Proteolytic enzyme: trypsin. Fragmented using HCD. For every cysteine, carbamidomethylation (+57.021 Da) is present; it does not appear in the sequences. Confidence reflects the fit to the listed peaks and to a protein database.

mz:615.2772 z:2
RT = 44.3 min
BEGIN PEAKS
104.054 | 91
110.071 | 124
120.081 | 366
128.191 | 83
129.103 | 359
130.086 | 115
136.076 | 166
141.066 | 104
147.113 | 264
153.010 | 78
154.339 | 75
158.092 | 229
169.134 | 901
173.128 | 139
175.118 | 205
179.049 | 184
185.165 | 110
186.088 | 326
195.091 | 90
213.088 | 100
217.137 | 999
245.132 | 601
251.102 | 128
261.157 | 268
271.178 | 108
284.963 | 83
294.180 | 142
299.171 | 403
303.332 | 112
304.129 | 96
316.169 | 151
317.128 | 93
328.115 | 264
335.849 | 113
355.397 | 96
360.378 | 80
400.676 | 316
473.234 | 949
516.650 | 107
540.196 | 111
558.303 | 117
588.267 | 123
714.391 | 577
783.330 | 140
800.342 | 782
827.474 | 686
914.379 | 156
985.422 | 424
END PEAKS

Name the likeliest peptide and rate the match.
{"LMANPDDPDNK": "near certain, 99%"}

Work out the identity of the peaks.
a2 217.137
y4 473.234
y7 800.342
b2 245.132
y9 985.422
y1-H2O 129.103
int. AN 186.088
y7++ 400.676
y2 261.157
int. PDD 328.115
y1 147.113
int. AN-CO 158.092
y8 914.379
b3 316.169
y5 588.267
y1-NH3 130.086
int. PDDPD 540.196
int. PD 213.088
int. MAN 317.128
imm(M) 104.054